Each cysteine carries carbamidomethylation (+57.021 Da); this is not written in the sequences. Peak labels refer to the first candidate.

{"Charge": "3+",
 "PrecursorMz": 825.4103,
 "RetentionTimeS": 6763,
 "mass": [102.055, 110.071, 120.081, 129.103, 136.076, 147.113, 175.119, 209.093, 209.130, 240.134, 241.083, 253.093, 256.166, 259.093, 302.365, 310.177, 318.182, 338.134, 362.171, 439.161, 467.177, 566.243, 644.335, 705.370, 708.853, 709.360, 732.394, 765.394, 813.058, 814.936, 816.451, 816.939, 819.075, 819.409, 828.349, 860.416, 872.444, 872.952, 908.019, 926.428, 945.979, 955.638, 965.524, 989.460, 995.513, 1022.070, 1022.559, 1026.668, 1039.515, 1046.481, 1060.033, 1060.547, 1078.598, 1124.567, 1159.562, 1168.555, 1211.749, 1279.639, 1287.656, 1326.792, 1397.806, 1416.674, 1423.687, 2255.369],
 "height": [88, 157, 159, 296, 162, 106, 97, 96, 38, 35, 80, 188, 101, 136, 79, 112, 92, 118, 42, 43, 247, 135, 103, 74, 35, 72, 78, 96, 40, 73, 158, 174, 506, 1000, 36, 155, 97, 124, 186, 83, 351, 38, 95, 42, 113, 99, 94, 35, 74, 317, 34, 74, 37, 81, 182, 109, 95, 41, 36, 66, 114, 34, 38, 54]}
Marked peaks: 819.409 precursor-NH3 3+ | 819.075 precursor-H2O 3+ | 945.979 y17 2+ | 1046.481 y10 | 129.103 y1-H2O | 467.177 b4-NH3 | 1159.562 y11 | 136.076 imm Y | 120.081 imm F | 860.416 y8 | 259.093 int EE | 566.243 b5-NH3 | 872.952 y16 2+ 13C | 338.134 b3-NH3 | 995.513 y18 2+ | 310.177 y2 | 1168.555 b10-H2O | 147.113 y1 | 644.335 y12 2+ | 872.444 y16 2+ | 209.093 b2-NH3 | 765.394 y14 2+ | 102.055 imm E | 926.428 b8-H2O | 1124.567 y20 2+ | 241.083 int EE-H2O | 1039.515 b9-H2O | 705.370 b12-H2O 2+ | 814.936 y15 2+ | 709.360 y13 2+ 13C | 989.460 y9 | 362.171 int VFD | 828.349 b7-NH3 | 1287.656 y12 | 708.853 y13 2+ | 1060.033 y19 2+
Best candidate: QPEEVFDVLEKLGEGSYGSVYK via the M+1 peak
Conf.: 0.90
Elemental formula: C112H169N25O38
Monoisotopic mass: 2472.2060 Da
Share of listed intensity explained: 70%
Bonds covered: 15 of 21
Protein match: Serine/threonine-protein kinase 4 (STK4, Q13043)
Residues: 25-46
Organism: Homo sapiens
Measured neutral mass: 2473.209 Da (M+1 peak)

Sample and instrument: Source species: Homo sapiens. Conditions of this sample: material: cultured breast cancer cells. Digestion protease: trypsin. How were the ions fragmented? By HCD.